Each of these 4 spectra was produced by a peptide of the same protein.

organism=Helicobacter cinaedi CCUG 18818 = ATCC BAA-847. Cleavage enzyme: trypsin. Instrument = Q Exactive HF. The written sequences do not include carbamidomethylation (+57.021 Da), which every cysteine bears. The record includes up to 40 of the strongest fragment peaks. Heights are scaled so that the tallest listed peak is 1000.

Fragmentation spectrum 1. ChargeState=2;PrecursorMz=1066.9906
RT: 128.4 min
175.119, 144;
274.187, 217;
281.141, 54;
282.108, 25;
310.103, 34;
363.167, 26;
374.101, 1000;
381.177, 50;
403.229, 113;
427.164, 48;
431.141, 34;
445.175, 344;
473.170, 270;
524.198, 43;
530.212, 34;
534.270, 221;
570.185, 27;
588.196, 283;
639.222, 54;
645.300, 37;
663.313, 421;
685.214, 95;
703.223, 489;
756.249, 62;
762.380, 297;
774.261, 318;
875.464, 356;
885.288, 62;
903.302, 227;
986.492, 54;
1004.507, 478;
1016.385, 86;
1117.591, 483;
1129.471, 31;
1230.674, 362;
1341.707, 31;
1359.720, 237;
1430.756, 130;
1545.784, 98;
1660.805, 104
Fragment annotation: 175.12 y1, 274.19 y2, 310.10 b3-64, 374.10 b3, 403.23 y3, 431.14 DDAE internal, 445.18 a4, 473.17 b4, 524.20 b5-64, 534.27 y4, 570.19 b5-18, 588.20 b5, 639.22 b6-64, 645.30 y5-18, 663.31 y5, 685.21 b6-18, 703.22 b6, 756.25 b7-18, 762.38 y6, 774.26 b7, 875.46 y7, 885.29 b8-18, 903.30 b8, 986.49 y8-18, 1004.51 y8, 1016.39 b9, 1117.59 y9, 1129.47 b10, 1230.67 y10, 1341.71 y11-18, 1359.72 y11, 1430.76 y12, 1545.78 y13, 1660.81 y14
Plausible peptides:
#1 [-17.0265]-QDM[+15.9949]VDDAELLELVEMEVR (99%)

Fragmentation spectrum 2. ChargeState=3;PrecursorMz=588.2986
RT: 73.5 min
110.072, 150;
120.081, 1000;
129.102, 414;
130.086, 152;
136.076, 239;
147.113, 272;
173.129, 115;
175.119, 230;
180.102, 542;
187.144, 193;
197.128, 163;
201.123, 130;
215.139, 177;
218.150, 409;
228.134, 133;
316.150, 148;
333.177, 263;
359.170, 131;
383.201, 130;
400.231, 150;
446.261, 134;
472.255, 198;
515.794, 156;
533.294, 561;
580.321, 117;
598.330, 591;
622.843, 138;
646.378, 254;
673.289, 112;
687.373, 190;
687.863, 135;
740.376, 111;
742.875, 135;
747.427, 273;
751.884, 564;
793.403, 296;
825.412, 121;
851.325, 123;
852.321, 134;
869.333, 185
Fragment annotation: 136.08 imm Y, 175.12 y1, 197.13 b2-64, 383.20 y3-17, 400.23 y3, 515.79 y8^2, 580.32 y5-18, 598.33 y5, 622.84 y10^2, 742.88 y12-18^2, 751.88 y12^2, 825.41 b7-64
Plausible peptides:
#1 LM[+15.9949]EEVDRYIPTPQR (99%)

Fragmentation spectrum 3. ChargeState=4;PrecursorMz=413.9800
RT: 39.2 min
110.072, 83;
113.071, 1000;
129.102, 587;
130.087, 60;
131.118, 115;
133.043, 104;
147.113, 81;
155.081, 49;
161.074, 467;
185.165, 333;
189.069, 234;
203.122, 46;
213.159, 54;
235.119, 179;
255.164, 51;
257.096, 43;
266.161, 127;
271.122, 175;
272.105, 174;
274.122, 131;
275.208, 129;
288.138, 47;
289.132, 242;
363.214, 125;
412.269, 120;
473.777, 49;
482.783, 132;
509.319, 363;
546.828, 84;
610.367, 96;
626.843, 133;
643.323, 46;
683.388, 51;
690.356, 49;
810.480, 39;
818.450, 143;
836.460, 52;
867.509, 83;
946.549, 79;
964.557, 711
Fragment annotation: 110.07 imm H, 129.10 y1-18, 130.09 y1-17, 133.04 imm C(cam), 147.11 y1, 155.08 PG internal, 161.07 a2, 185.17 VL-28 internal, 189.07 b2, 213.16 VL internal, 235.12 PH internal, 255.16 y4^2, 266.16 HK internal, 274.12 LC internal, 275.21 y2, 288.14 b3, 289.13 CK internal, 363.21 PHK internal, 412.27 y3, 473.78 y9-18^2, 482.78 y9^2, 509.32 y4, 546.83 y10^2, 610.37 y5, 626.84 y11^2, 683.39 y12^2, 810.48 y7, 867.51 y8, 946.55 y9-18, 964.56 y9
Plausible peptides:
#1 GMVLCKPGSITPHKK (99%)

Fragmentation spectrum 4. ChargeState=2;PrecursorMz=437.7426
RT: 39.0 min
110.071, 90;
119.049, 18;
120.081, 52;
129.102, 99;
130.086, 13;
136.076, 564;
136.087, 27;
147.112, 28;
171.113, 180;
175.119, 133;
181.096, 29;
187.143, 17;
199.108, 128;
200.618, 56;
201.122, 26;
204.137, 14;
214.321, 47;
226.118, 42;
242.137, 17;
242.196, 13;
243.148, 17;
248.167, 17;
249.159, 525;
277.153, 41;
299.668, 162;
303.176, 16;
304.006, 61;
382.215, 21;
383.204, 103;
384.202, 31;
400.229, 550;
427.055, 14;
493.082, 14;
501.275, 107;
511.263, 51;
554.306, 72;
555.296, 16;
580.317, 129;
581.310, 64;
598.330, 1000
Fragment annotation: 136.08 imm Y, 171.11 PT-28 internal, 175.12 y1, 181.10 PT-18 internal, 199.11 PT internal, 226.12 PQ internal, 242.14 y4-18^2, 249.16 a2, 277.15 b2, 299.67 y5^2, 303.18 y2, 383.20 y3-17, 400.23 y3, 501.28 y4, 580.32 y5-18, 581.31 y5-17, 598.33 y5
Plausible peptides:
#1 YIPTPQR (99%)

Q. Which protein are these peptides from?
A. Elongation factor Tu (tuf, A0AAI8QHM7).

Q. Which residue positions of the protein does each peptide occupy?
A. QDMVDDAELLELVEMEVR (138-155), LMEEVDRYIPTPQR (197-210), YIPTPQR (204-210), GMVLCKPGSITPHKK (295-309).

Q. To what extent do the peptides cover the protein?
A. 47 of the 399 residues, or 12%.